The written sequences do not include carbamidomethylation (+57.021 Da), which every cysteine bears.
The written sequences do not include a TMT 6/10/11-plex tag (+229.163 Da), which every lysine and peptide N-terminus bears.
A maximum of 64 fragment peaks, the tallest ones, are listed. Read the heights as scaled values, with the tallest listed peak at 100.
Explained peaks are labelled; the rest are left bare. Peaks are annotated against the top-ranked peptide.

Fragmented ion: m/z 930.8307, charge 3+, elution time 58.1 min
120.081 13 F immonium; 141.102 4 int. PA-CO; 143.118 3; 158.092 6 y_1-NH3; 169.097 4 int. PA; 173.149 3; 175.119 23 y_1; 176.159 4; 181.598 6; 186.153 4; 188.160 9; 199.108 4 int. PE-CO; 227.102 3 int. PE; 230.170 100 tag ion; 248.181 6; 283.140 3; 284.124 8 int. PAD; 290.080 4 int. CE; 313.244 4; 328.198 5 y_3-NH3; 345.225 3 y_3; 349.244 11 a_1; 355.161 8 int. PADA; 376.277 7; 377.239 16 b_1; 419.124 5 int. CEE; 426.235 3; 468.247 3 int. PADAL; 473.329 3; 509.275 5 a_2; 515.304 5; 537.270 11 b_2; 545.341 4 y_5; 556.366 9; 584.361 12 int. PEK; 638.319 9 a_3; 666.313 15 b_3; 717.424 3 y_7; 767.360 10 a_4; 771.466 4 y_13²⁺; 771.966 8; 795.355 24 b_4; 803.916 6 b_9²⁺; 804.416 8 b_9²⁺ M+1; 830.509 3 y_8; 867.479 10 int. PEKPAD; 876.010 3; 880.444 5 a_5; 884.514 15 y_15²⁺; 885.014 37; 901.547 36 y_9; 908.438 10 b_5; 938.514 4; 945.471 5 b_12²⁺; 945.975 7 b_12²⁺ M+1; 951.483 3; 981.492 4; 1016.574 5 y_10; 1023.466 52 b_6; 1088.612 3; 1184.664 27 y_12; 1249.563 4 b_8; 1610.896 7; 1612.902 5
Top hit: FCEELDPEKPADALATSLGLR
Chance of being right: 0.99
Not ruled out: none in contention
Modified residues: only the fixed ones | Theoretical neutral mass: 2789.4675 Da | Precursor error: +1.0 ppm | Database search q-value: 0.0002 | Order taken from the database: P7-E8, P10-A11, A15-T16, S17-L18, G19-L20

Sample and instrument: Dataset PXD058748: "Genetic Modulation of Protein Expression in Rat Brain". Sample: Rattus norvegicus. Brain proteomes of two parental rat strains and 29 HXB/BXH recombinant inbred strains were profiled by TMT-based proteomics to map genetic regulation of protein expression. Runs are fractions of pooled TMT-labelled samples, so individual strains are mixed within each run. The sample: material: whole brain. The proteins underwent trypsin digestion. Mass spectrometer: Orbitrap Fusion. Fragmentation method: HCD.